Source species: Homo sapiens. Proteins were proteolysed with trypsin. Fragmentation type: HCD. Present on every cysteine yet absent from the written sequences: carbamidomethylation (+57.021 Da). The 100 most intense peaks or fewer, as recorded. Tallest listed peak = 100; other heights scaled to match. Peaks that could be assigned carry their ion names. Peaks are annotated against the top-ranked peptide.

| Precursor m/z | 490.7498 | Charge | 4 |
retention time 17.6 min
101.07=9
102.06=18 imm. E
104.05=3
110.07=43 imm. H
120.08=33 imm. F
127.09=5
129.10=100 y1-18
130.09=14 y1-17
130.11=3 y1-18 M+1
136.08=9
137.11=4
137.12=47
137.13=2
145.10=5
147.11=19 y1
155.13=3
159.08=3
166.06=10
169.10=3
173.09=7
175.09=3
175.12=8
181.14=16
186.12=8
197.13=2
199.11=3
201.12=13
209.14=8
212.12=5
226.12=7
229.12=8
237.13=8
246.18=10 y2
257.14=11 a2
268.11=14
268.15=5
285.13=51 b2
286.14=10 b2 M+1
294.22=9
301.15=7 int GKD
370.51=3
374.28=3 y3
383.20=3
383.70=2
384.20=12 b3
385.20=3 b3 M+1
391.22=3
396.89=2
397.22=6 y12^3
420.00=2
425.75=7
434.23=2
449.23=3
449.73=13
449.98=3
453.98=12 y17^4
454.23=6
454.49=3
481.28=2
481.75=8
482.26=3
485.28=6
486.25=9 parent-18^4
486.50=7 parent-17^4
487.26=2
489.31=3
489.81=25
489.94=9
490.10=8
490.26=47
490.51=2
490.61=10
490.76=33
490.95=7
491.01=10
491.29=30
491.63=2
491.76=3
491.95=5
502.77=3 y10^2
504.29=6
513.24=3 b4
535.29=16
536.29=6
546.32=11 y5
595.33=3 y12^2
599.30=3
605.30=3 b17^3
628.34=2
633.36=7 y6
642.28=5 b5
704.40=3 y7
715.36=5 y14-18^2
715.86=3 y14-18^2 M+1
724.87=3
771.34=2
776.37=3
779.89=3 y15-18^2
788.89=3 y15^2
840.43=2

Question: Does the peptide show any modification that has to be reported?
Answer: Yes. Modification(s): deamidation on N15.

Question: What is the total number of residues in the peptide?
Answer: A total of 18 residues.

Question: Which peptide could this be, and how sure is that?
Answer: FHVEEEGKGKDASGN(deam)KVK, firm, 99%